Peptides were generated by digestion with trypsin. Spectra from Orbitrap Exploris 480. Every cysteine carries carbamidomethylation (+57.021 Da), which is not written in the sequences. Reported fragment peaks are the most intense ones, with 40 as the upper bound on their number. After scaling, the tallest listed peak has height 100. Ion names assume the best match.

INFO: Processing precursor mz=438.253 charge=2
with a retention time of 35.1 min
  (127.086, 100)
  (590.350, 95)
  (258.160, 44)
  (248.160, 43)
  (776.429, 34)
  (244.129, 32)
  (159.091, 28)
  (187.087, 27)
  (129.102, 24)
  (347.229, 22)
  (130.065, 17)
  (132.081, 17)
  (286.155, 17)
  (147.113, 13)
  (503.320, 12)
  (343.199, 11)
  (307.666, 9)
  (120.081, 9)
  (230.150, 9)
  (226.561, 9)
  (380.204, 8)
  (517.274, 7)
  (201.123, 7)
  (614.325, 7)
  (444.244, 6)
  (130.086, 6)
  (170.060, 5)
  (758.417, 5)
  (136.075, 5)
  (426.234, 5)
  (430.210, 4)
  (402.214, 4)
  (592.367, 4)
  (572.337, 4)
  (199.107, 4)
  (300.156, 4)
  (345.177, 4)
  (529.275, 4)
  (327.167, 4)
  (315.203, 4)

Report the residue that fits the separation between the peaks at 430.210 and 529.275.
A difference of 99.065 is observed; it matches valine (V), residue mass 99.068.

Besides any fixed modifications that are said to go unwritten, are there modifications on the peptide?
No, none.

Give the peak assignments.
147.113 → y1
248.160 → y2
347.229 → y3
503.320 → y5
590.350 → y6
776.429 → y7
286.155 → b2
430.210 → b4
529.275 → b5
129.102 → y1-18
130.086 → y1-17
230.150 → y2-18
572.337 → y6-18
758.417 → y7-18
380.204 → y7-17(2+)
258.160 → a2
402.214 → a4
201.123 → int(VT)
244.129 → int(SGV)
343.199 → int(SGVV)
159.091 → imm(W)

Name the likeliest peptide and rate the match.
- VWSGVVTK - almost certain

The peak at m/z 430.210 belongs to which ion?
For m/z 430.210, the assignment is b4: the first 4 residues (VWSG), charge 1+.